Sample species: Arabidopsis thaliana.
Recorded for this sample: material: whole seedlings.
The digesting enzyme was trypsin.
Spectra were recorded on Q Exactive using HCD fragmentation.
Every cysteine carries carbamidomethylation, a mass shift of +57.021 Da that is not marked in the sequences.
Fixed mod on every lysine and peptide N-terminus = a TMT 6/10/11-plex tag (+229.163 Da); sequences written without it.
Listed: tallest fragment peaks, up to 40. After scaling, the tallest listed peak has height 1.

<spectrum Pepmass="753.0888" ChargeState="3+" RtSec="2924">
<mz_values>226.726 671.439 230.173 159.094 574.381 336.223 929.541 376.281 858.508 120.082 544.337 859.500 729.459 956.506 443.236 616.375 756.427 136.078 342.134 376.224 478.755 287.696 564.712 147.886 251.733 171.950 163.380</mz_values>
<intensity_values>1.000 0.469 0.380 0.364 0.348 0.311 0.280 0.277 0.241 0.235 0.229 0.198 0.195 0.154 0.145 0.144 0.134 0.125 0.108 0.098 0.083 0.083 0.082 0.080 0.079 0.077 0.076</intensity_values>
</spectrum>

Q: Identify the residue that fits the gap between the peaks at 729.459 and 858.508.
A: Delta = 129.049; match: glutamate (E) (residue mass 129.043).

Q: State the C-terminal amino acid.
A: Lysine, K.

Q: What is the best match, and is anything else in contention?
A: VTWIEAWDELNPPTK - secure, 99%

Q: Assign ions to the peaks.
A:
- W immonium, 159.094
- whole tag, 230.173
- y(3)^2+, 287.696
- y(4)^2+, 336.223
- y(1), 376.281
- y(3), 574.381
- b(3), 616.375
- y(4), 671.439
- b(4), 729.459
- b(5), 858.508
- b(5) M+1, 859.500
- b(6), 929.541
- y(14)-NH3^2+, 956.506

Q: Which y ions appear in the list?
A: y1, y3 and y4.

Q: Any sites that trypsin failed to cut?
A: Zero.